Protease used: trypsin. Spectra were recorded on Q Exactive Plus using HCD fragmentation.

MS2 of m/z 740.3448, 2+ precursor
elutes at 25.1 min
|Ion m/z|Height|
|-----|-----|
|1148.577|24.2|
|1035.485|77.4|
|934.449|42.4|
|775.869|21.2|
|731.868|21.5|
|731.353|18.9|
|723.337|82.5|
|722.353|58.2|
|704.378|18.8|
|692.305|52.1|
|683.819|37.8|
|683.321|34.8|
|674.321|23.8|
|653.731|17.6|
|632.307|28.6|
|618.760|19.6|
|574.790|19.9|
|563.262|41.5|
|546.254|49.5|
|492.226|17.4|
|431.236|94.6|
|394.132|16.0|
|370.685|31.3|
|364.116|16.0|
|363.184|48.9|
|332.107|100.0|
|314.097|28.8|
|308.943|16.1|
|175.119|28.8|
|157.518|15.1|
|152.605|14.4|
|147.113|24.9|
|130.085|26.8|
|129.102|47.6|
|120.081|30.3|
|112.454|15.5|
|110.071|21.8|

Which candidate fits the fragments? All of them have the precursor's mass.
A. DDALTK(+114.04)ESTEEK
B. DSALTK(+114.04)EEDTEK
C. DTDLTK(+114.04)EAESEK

Selected: C, DTDLTK(+114.04)EAESEK. Matched b and y ions stand at 1 for A, 2 for B and 11 for C.

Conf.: high
What each peak is:
y1-H2O 129.102
y1-NH3 130.085
y1 147.113
b3-H2O 314.097
b3 332.107
y3 363.184
y4 492.226
y5 563.262
y9++ 574.790
y10++ 632.307
y11-NH3++ 674.321
y6 692.305
y7 934.449
y8 1035.485
y9 1148.577